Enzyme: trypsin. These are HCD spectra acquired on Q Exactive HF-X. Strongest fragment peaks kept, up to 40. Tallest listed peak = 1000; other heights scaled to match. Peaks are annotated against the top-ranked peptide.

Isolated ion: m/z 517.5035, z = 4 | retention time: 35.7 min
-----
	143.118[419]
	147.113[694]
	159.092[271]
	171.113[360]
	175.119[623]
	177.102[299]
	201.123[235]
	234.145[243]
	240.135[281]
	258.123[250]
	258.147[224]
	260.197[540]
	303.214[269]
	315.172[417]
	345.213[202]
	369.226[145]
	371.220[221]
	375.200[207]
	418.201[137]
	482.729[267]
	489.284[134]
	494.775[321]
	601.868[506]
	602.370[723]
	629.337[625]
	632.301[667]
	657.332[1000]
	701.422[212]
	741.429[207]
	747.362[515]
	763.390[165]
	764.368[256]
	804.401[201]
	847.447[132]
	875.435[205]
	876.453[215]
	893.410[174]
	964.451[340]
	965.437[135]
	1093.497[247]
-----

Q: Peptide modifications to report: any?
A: No, nothing to report.

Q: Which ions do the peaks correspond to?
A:
| m/z | ion |
|---|---|
| 147.113 | y1+ |
| 234.145 | y2+ |
| 482.729 | y8++ |
| 629.337 | a6+ |
| 632.301 | y11++ |
| 657.332 | b6+ |
| 764.368 | y6+ |
| 804.401 | b7+ |
| 847.447 | a8+ |
| 875.435 | b8+ |
| 893.410 | y7+ |
| 964.451 | y8+ |
| 1093.497 | y9+ |

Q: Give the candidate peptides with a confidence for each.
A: TERGNVFAVEAENREMSK (0.99)

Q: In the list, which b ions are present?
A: b6, b7 and b8.

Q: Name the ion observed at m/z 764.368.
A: You are looking at y6+ at m/z 764.368, which corresponds to the last 6 residues (NREMSK), charge 1+.

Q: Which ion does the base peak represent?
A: The ion observed at m/z 657.332 is b6+. It represents the first 6 residues (TERGNV), charge 1+.

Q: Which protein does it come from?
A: 3'-5' RNA helicase YTHDC2 (Ythdc2, B2RR83), residues 163 to 180.